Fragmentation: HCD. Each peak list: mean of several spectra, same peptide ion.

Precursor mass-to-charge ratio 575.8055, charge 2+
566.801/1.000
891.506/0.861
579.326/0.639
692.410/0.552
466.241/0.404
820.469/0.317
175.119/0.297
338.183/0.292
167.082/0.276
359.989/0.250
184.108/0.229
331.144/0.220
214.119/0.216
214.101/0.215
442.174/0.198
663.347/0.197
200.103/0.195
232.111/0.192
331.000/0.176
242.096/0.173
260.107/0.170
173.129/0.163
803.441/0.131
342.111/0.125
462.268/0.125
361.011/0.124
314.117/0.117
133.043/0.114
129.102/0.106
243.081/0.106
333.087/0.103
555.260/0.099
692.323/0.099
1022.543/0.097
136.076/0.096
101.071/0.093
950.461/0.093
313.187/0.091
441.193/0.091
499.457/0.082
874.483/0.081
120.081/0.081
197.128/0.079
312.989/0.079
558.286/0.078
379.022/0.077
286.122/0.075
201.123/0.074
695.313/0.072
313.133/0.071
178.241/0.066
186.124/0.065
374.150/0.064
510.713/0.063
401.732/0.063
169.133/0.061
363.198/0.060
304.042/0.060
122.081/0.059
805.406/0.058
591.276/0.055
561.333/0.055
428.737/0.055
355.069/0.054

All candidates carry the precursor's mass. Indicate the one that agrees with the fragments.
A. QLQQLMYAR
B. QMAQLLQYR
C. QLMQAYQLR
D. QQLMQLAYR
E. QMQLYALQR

Option: B; peptide: QMAQLLQYR.

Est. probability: 99%
Peak annotations: 175.119 [y1 +R] | 338.183 [y2 +Y] | 466.241 [y3 +Q] | 579.326 [y4 +L] | 692.410 [y5 +L] | 820.469 [y6 +Q] | 891.506 [y7 +A] | 1022.543 [y8 +M] | 260.107 [b2 +QM] | 331.144 [b3 +A] | 803.441 [y6-NH3] | 874.483 [y7-NH3] | 242.096 [b2-H2O] | 243.081 [b2-NH3] | 313.133 [b3-H2O] | 314.117 [b3-NH3] | 441.193 [b4-H2O] | 442.174 [b4-NH3] | 555.260 [b5-NH3] | 101.071 [a1] | 232.111 [a2] | 566.801 [precursor-H2O^2] | 200.103 [AQ internal] | 313.187 [AQL internal] | 136.076 [imm Y]